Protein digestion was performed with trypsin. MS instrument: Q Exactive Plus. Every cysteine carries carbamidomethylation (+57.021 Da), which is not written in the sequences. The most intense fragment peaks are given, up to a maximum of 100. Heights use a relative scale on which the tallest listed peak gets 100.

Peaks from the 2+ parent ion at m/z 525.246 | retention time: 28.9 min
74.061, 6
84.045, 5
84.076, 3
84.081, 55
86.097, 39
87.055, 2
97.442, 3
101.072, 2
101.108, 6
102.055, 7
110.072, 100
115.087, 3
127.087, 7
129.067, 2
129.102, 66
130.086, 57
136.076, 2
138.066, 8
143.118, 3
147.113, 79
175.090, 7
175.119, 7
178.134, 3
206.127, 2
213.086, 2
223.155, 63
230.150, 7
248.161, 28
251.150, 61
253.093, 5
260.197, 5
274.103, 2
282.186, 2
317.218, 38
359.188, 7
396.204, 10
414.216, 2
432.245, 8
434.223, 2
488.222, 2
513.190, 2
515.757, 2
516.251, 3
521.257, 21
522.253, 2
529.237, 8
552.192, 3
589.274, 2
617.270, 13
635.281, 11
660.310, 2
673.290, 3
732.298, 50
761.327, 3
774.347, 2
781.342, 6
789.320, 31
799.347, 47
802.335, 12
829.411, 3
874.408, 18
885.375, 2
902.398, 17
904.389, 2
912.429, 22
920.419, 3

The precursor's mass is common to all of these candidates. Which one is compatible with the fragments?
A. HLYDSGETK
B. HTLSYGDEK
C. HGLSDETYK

Choose A, HLYDSGETK.

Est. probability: 99%
Peak identities: 74.061 (Imm-T); 84.045 (Imm-E-H2O); 84.081 (Imm-K-NH3); 86.097 (Imm-L/I); 101.108 (Imm-K); 102.055 (Imm-E); 110.072 (Imm-H); 129.102 (y(1)-H2O); 130.086 (y(1)-NH3); 136.076 (Imm-Y); 147.113 (y(1)); 223.155 (a(2)); 230.150 (y(2)-H2O); 248.161 (y(2)); 251.150 (b(2)); 274.103 (int(SGE)); 359.188 (y(3)-H2O); 396.204 (b(3)-H2O); 414.216 (b(3)); 434.223 (y(4)); 521.257 (y(5)); 529.237 (b(4)); 673.290 (b(6)); 781.342 (y(7)-H2O); 799.347 (y(7)); 802.335 (b(7)); 885.375 (b(8)-H2O); 912.429 (y(8))